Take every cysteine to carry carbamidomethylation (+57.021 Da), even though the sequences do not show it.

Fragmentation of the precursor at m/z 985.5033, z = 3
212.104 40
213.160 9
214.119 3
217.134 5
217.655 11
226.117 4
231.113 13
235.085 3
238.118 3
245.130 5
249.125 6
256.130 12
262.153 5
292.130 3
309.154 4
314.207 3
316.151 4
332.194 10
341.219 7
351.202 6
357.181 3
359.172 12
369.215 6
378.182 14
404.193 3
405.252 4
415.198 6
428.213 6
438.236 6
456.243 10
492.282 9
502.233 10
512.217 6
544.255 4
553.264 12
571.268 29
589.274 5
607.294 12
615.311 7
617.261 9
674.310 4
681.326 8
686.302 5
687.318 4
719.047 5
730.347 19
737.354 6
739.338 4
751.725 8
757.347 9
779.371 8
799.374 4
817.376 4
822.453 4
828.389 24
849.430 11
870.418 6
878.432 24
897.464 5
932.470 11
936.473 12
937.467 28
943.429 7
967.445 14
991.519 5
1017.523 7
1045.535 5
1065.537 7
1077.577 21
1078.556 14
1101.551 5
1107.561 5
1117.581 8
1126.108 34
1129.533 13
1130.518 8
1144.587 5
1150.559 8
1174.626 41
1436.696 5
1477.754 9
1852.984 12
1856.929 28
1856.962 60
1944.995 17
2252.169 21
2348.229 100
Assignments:
332.194 → y3
681.326 → y6
828.389 → y7
943.429 → y8
1129.533 → y10
1436.696 → y13
1856.962 → y17
1077.577 → y20^2
1126.108 → y21^2
2348.229 → y22
1174.626 → y22^2
249.125 → b2
607.294 → b5
1117.581 → y21-NH3^2
231.113 → b2-H2O
378.182 → b3-H2O
589.274 → b5-H2O
687.318 → b6-NH3
359.172 → internal-FPN
405.252 → internal-PPPL
492.282 → internal-PPPLS
Candidates:
  FTFPNPPPLSPPILGLHSVDFGYEGQK, 0.90
Chemical formula: C141H204N32O38 | Precursor error: -4.5 ppm | Intensity explained: 41% | Bonds covered: 11 of 26 | Taxon: Danio rerio | Neutral mass: 2953.488 Da

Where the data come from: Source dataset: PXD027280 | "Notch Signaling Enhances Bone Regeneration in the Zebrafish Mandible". Sample from Danio rerio. Recorded for this sample: material: regenerating mandible tissue. Peptides were generated by digestion with trypsin. Mass spectrometer: Q Exactive HF. Note that fragments of known charge are reported as if singly charged.